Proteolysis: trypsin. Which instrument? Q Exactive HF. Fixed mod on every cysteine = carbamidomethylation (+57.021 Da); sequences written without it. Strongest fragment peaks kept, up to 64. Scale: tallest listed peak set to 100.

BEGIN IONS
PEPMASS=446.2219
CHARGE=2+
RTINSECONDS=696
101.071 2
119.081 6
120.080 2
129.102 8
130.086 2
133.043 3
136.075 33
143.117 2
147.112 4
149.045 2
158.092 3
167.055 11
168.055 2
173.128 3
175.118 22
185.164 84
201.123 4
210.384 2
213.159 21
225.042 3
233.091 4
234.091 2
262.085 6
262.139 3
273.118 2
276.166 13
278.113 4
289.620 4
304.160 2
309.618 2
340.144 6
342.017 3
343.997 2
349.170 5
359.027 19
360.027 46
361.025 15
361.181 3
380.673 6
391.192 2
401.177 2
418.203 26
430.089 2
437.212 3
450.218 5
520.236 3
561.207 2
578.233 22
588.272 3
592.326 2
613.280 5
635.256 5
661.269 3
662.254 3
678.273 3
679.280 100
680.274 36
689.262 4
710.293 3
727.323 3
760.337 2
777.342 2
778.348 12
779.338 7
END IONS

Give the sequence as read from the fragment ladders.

The precursor is at m/z 446.2219, its charge is 2+, and its neutral mass is 890.429 Da.

y ladder from the C-terminus, baseline water + proton = 19.018:
y1 175.118: +156.100 = R
y(n) 361.181: +186.063 = a gap that could be W, or A + D, or E + G
y(n) 418.203: +57.022 = G
y(n) 578.233: +160.030 = C(+57.02)
y(n) 679.280: +101.047 = T
y(n) 778.348: +99.068 = V
From the last y ion up to MH+: 113.09 = L/I

These steps get as far as LVTCG[186.063]R, leaving the gaps open. L is written for L/I.

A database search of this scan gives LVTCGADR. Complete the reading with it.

AD accounts for the 186.063 gap (calc. 186.064).
Its calculated mass is 890.428 Da, and the precursor gives 890.429.

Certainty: 0.99
Assigned peaks:
- y1, 175.12
- y3, 361.18
- y4, 418.20
- y5, 578.23
- y5(2+), 289.62
- y6, 679.28
- y6(2+), 340.14
- y7, 778.35
- b2, 213.16
- y1-NH3, 158.09
- y2-NH3, 273.12
- y4-NH3, 401.18
- y5-NH3, 561.21
- y6-H2O, 661.27
- y6-NH3, 662.25
- y7-H2O, 760.34
- y7-H2O(2+), 380.67
- a2, 185.16
- precursor-H2O(2+), 437.21
- int VT-CO, 173.13
- int VT, 201.12
- int TC-CO, 234.09
- int TC, 262.09
- C(cam) immonium, 133.04